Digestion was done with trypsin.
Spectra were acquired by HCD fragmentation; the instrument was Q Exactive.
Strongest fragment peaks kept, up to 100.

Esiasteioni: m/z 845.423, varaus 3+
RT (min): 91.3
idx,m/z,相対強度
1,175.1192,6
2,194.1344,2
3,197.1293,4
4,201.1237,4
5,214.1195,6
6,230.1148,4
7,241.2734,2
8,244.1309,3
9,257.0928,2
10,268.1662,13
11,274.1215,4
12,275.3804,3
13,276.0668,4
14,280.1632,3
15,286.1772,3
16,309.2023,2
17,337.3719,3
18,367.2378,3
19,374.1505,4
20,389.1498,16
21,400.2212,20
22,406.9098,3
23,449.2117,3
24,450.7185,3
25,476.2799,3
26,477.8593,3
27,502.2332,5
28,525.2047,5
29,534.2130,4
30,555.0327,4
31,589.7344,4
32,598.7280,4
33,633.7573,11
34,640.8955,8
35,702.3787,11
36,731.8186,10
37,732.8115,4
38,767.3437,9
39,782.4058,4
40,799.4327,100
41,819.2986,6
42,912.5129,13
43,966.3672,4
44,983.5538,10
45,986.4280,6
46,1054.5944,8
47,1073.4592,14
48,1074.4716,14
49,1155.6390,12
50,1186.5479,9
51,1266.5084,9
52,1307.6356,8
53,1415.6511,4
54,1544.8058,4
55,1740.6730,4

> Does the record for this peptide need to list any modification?
Yes. On the peptide: carbamidomethylation on C3.

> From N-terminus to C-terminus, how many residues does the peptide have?
A total of 23 residues.

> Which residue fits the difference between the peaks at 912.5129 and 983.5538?
The observed gap, 71.0409, agrees with the residue mass of alanine (A), 71.0371.

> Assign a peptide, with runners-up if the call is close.
VNC(+57.02)SDNEFTQALTAAIPPESLTR, probability 99%

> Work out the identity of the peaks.
y7 (799.4327) | y7²⁺ (400.2212) | int. ALT-H2O (268.1662) | y8 (912.5129) | y11 (1155.6390) | y6 (702.3787) | y9 (983.5538) | b11 (1266.5084) | y10 (1054.5944) | b2 (214.1195) | y1 (175.1192) | b7 (819.2986) | int. SL (201.1237) | b3 (374.1505) | int. TQ (230.1148) | y7-NH3 (782.4058) | b8 (966.3672) | y4 (476.2799) | int. ALT (286.1772) | int. TAA (244.1309)

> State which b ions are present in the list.
b2, b3, b7, b8 and b11.